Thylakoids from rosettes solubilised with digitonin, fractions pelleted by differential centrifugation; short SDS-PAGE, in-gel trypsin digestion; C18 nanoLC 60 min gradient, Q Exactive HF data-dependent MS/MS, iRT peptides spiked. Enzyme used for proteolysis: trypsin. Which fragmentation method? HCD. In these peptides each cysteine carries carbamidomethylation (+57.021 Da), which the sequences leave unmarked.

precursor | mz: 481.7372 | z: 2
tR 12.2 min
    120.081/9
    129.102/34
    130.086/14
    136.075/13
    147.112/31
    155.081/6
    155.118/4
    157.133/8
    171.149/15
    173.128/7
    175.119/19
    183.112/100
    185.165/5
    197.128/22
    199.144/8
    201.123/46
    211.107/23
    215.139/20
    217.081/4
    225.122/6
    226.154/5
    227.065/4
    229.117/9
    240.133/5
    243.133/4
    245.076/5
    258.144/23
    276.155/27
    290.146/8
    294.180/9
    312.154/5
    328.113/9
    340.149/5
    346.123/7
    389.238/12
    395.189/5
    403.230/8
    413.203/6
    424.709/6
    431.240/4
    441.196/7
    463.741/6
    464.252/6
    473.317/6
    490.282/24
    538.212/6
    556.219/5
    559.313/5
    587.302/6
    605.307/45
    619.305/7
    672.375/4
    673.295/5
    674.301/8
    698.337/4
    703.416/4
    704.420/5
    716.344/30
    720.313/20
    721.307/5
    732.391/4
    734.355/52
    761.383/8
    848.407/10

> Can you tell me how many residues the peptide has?
Number of residues: 8.

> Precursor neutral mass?
961.460 Da. Working: subtract the proton mass 1.00728 from the m/z, then multiply by 2.

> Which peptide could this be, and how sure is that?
{"EVEDTIEK": 0.99}

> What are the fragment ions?
147.11: y1; 276.16: y2; 389.24: y3; 490.28: y4; 605.31: y5; 734.36: y6; 229.12: b2; 129.10: y1-H2O; 130.09: y1-NH3; 258.14: y2-H2O; 587.30: y5-H2O; 716.34: y6-H2O; 211.11: b2-H2O; 340.15: b3-H2O; 556.22: b5-H2O; 201.12: a2; 197.13: internal-TI-H2O; 215.14: internal-TI; 217.08: internal-DT; 225.12: internal-IE-H2O; 227.07: internal-ED-H2O; 243.13: internal-IE; 245.08: internal-ED; 328.11: internal-EDT-H2O; 346.12: internal-EDT

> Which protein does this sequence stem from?
(thale cress) hypothetical protein (AXX17_At1g48980, A0A178W6Q7), residues 78 to 85.

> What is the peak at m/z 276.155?
The peak at m/z 276.155 is y2: the last 2 residues (EK), charge 1+.

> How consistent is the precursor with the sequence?
Taking 481.7375 as the calculated m/z, the error equals -0.6 ppm.

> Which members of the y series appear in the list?
y1, y2, y3, y4, y5 and y6.